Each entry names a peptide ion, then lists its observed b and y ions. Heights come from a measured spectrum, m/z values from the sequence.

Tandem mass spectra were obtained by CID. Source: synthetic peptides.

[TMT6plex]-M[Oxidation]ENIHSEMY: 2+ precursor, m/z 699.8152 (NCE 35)
313.122; 5 "y2"
377.206; 1 "b1"
390.173; 1 "y6++"
435.721; 18 "b5++"
442.164; 2 "y3"
447.195; 4 "y7++"
479.237; 16 "b6++"
506.248; 3 "b2"
511.716; 25 "y8++"
529.196; 4 "y4"
543.758; 100 "b7++"
609.278; 70 "b8++"
620.291; 4 "b3"
666.255; 11 "y5"
733.375; 21 "b4"
779.339; 1 "y6"
870.434; 22 "b5"
893.382; 3 "y7"
957.466; 5 "b6"
1022.425; 1 "y8"
1086.509; 2 "b7"

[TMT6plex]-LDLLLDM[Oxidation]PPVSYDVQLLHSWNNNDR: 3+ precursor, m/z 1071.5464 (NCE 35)
343.254; 9 "b1"
458.281; 28 "b2"
518.232; 12 "y4"
521.726; 12 "y8++"
571.365; 19 "b3"
578.268; 6 "y9++"
632.275; 12 "y5"
634.810; 6 "y10++"
684.449; 31 "b4"
698.839; 3 "y11++"
748.374; 28 "y12++"
797.533; 28 "b5"
805.887; 6 "y13++"
818.354; 31 "y6"
887.419; 22 "y14++"
905.386; 75 "y7"
912.560; 100 "b6"
930.935; 12 "y15++"
980.469; 19 "y16++"
1028.995; 50 "y17++"
1042.445; 66 "y8"
1059.596; 41 "b7"
1077.522; 9 "y18++"
1151.039; 38 "y19++"
1154.627; 9 "b18++"
1155.529; 50 "y9"
1156.649; 28 "b8"
1198.143; 9 "b19++"
1208.553; 16 "y20++"
1253.701; 9 "b9"
1265.095; 9 "y21++"
1268.613; 19 "y10"
1291.182; 6 "b20++"
1321.637; 9 "y22++"
1348.204; 6 "b21++"
1352.770; 16 "b10"
1378.179; 9 "y23++"
1396.672; 16 "y11"
1405.225; 9 "b22++"
1435.693; 9 "y24++"
1439.802; 6 "b11"
1462.247; 9 "b23++"
1495.740; 9 "y12"
1519.760; 22 "b24++"
1602.865; 6 "b12"
1610.767; 6 "y13"
1717.892; 6 "b13"
1816.960; 3 "b14"
1860.862; 6 "y15"

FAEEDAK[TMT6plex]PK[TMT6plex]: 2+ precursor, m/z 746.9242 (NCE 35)
376.276; 5 "y1"
451.315; 100 "y4++"
473.328; 59 "y2"
508.829; 14 "y5++"
559.290; 1 "b8++"
573.350; 14 "y6++"
592.225; 2 "b5"
637.871; 11 "y7++"
663.262; 1 "b6"
673.390; 9 "y8++"
830.586; 4 "y3"
901.624; 5 "y4"
1016.650; 4 "y5"
1020.520; 40 "b7"
1117.573; 1 "b8"
1145.693; 1 "y6"

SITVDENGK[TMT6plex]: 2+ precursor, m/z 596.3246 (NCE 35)
201.123; 10 "b2"
302.171; 11 "b3"
338.695; 3 "y4++"
376.276; 65 "y1"
396.208; 8 "y5++"
401.239; 10 "b4"
433.297; 53 "y2"
445.743; 22 "y6++"
496.267; 100 "y7++"
516.266; 26 "b5"
547.340; 48 "y3"
552.809; 37 "y8++"
645.309; 12 "b6"
676.383; 28 "y4"
759.352; 11 "b7"
791.410; 73 "y5"
816.373; 21 "b8"
890.478; 19 "y6"
991.526; 12 "y7"

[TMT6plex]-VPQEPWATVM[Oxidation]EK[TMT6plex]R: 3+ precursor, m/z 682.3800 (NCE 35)
266.692; 1 "y2++"
329.239; 5 "b1"
661.419; 100 "y3"
858.951; 16 "y12++"

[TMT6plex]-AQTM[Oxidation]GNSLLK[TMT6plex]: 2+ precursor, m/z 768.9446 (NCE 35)
301.207; 39 "b1"
376.276; 100 "y1"
402.263; 4 "y5++"
429.266; 41 "b2"
430.774; 1 "y6++"
489.360; 55 "y2"
504.291; 4 "y7++"
530.314; 28 "b3"
554.815; 2 "y8++"
602.444; 23 "y3"
618.845; 5 "y9++"
677.349; 29 "b4"
689.476; 38 "y4"
734.370; 10 "b5"
803.519; 18 "y5"
848.413; 15 "b6"
860.540; 58 "y6"
935.445; 15 "b7"
1007.576; 21 "y7"
1048.529; 27 "b8"
1108.623; 26 "y8"
1161.614; 61 "b9"
1236.682; 20 "y9"

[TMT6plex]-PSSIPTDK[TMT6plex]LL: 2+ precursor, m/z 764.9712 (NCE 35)
414.255; 7 "b2"
458.289; 2 "y6++"
501.287; 25 "b3"
514.831; 7 "y7++"
558.347; 1 "y8++"
601.863; 3 "y9++"
602.444; 52 "y3"
614.371; 41 "b4"
642.882; 34 "b8++"
699.424; 100 "b9++"
711.424; 2 "b5"
717.471; 5 "y4"
812.472; 2 "b6"
818.518; 2 "y5"
915.571; 62 "y6"
927.498; 45 "b7"
1028.655; 9 "y7"
1115.687; 5 "y8"
1202.719; 3 "y9"

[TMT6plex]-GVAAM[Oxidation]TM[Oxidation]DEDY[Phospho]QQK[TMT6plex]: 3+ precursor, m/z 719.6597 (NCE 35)
287.192; 7 "b1"
316.700; 8 "y3++"
376.276; 100 "y1"
386.260; 11 "b2"
438.215; 3 "y4++"
457.297; 19 "b3"
495.728; 18 "y5++"
504.334; 70 "y2"
528.334; 22 "b4"
560.250; 15 "y6++"
617.763; 40 "y7++"
632.393; 64 "y3"
675.370; 58 "b5"
691.281; 26 "y8++"
741.805; 12 "y9++"
776.417; 14 "b6"
815.322; 9 "y10++"
850.841; 11 "y11++"
875.423; 21 "y4"
886.359; 6 "y12++"
923.453; 45 "b7"
935.894; 1 "y13++"
990.450; 27 "y5"
1038.480; 17 "b8"
1119.492; 1 "y6"
1167.522; 29 "b9"
1234.519; 5 "y7"
1282.549; 12 "b10"
1525.579; 7 "b11"

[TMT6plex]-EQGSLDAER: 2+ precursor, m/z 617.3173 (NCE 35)
175.119; 5 "y1"
304.162; 1 "y2"
359.213; 15 "b1"
375.199; 73 "y3"
487.271; 10 "b2"
490.226; 3 "y4"
544.293; 6 "b3"
603.310; 3 "y5"
631.325; 11 "b4"
690.342; 2 "y6"
744.409; 9 "b5"
747.363; 9 "y7"
859.436; 100 "b6"
875.422; 8 "y8"
930.473; 11 "b7"
1059.516; 20 "b8"

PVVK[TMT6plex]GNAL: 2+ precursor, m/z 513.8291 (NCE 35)
197.128; 31 "b2"
203.139; 3 "y2"
296.197; 19 "b3"
317.182; 3 "y3"
327.231; 50 "b4++"
355.742; 21 "b5++"
366.234; 2 "y5++"
374.203; 5 "y4"
412.763; 41 "b6++"
415.768; 31 "y6++"
448.282; 100 "b7++"
465.303; 10 "y7++"
653.455; 49 "b4"
710.476; 13 "b5"
731.461; 60 "y5"
824.519; 5 "b6"
830.530; 65 "y6"
929.598; 2 "y7"